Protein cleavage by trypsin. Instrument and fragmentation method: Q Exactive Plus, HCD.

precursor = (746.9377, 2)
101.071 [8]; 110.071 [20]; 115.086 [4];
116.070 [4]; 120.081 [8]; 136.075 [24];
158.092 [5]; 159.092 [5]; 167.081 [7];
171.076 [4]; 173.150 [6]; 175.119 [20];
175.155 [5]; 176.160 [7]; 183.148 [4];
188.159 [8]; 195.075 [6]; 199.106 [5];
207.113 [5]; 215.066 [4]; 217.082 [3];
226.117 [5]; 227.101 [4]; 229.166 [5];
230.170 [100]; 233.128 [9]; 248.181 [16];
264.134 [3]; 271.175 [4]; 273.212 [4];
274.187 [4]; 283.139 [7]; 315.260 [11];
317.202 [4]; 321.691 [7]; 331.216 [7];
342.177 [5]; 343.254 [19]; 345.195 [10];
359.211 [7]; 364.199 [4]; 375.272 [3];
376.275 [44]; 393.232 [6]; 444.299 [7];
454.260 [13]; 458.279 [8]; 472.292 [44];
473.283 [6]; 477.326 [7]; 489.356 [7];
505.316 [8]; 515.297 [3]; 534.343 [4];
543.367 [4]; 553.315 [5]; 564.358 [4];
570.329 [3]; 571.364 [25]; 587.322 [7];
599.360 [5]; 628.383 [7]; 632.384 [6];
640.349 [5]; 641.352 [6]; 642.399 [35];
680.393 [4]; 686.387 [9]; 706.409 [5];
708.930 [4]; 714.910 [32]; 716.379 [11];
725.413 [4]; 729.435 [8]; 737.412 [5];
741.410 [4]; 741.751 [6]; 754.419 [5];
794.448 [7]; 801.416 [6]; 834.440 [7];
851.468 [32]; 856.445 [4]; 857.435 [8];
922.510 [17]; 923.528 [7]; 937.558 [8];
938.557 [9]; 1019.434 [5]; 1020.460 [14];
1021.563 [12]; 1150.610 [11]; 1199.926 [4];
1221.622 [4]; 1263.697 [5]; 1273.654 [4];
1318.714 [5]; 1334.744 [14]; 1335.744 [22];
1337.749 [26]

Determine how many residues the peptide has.
A total of 12 residues.

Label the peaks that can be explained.
175.119: y1+ +R, 473.283: y4+ +GQL, 570.329: y5+ +P, 754.419: y7+ +PS, 851.468: y8+ +P, 922.510: y9+ +A, 1021.563: y10+ +V, 1150.610: y11+ +E, 343.254: b1+ +[TMT6plex]-L, 472.292: b2+ +E, 571.364: b3+ +V, 642.399: b4+ +A, 923.528: b7+ +PPS, 158.092: y1-NH3+, 271.175: y2-NH3+, 553.315: y5-NH3+, 640.349: y6-NH3+, 834.440: y8-NH3+, 315.260: a1+, 444.299: a2+, 543.367: a3+, 283.139: int(PGQ), 101.071: immonium Q, 230.170: cleaved tag

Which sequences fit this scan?
[TMT6plex]-LEVAPPSPGQLR
Est. probability: 99%

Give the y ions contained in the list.
y1, y4, y5, y7, y8, y9, y10 and y11.

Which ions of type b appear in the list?
b1, b2, b3, b4 and b7.